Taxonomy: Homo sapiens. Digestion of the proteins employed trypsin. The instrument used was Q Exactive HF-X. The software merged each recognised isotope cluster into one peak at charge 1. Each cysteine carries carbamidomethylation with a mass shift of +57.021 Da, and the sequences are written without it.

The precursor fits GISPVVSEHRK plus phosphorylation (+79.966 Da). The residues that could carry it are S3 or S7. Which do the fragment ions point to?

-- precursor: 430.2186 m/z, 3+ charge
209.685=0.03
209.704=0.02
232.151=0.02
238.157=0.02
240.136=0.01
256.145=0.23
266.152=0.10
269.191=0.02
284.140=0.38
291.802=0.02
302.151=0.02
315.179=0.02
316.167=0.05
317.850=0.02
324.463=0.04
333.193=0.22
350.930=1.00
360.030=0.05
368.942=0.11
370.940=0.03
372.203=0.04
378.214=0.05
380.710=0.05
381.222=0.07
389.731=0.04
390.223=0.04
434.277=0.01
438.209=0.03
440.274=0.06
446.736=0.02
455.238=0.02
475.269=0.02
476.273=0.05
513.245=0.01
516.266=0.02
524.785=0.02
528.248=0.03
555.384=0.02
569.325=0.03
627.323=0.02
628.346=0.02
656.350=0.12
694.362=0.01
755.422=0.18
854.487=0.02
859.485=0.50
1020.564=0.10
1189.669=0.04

The peptide is GIS(+79.97)PVVSEHRK, with the modification on S3. Fits S3, not S7: y8++ at 476.273, y5 at 656.350 and y6 at 755.422.

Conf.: firm, 99%
Identified fragments:
| m/z | ion |
|---|---|
| 755.422 | y6 |
| 656.350 | y5 |
| 1020.564 | y9-H3PO4 |
| 440.274 | y3 |
| 476.273 | y8++ |
| 378.214 | y6++ |
| 569.325 | y4 |
| 317.850 | y8+++ |
| 854.487 | y7 |
| 240.136 | b3-H3PO4 |